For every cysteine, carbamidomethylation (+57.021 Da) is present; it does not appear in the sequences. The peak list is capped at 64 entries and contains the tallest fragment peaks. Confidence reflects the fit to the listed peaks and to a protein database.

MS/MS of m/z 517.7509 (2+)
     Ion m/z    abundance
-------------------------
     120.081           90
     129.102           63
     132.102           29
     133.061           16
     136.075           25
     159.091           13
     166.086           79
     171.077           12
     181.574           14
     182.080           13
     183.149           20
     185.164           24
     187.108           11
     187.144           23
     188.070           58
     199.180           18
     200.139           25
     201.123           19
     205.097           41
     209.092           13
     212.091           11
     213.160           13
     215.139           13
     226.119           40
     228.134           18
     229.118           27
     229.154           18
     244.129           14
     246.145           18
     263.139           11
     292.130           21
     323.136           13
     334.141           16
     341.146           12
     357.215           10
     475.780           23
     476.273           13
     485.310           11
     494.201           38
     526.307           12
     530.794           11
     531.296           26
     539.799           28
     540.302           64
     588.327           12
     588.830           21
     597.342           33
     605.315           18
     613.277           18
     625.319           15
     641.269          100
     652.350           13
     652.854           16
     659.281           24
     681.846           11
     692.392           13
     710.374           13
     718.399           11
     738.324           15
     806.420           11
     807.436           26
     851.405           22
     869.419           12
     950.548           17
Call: ESGTHFPLF, 0.90
Modified residues: none | Mass error: +0.3 ppm | Matched intensity: 25% | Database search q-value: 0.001 | Protein: Eukaryotic translation initiation factor 4 gamma 2 (EIF4G2, P78344)
Annotation: 120.081 (immonium F), 166.086 (y1), 494.201 (b5-18), 641.269 (b6-18), 659.281 (b6), 738.324 (b7-18), 851.405 (b8-18), 869.419 (b8)

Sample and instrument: This one is from Homo sapiens. Protease used: chymotrypsin. The instrument was Orbitrap Eclipse, and the fragmentation method was HCD.